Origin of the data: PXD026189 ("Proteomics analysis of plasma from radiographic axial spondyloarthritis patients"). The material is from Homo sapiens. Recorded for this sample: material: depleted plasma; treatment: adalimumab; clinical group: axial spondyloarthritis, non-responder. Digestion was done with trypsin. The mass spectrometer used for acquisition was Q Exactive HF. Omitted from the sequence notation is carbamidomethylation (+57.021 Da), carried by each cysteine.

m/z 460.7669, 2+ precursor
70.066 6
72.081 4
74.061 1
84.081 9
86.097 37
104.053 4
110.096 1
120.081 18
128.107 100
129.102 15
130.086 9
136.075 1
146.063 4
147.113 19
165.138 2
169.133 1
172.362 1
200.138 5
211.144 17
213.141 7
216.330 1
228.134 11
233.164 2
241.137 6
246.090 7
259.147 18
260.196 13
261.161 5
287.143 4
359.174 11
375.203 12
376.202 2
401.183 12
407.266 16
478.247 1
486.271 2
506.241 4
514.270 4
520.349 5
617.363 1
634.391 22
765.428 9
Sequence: [+42.0106]-LMNIFLK (90%)
Mods: acetylation on the N-terminus | Elemental formula: C44H73N9O10S | Calculated monoisotopic mass: 919.5201 Da | Precursor error: -0.9 ppm
Assigned peaks: {"84.081": "imm. K-NH3", "86.097": "imm. L/I", "104.053": "imm. M", "120.081": "imm. F", "128.107": "a1", "129.102": "y1-H2O", "130.086": "y1-NH3", "147.113": "y1", "200.138": "NI-CO internal", "228.134": "NI internal", "233.164": "IF-CO internal", "246.090": "MN internal", "259.147": "a2", "260.196": "y2", "261.161": "IF internal", "287.143": "b2", "359.174": "MNI internal", "375.203": "NIF internal", "401.183": "b3", "407.266": "y3", "486.271": "a4", "506.241": "MNIF internal", "514.270": "b4", "520.349": "y4", "617.363": "y5-NH3", "634.391": "y5", "765.428": "y6"}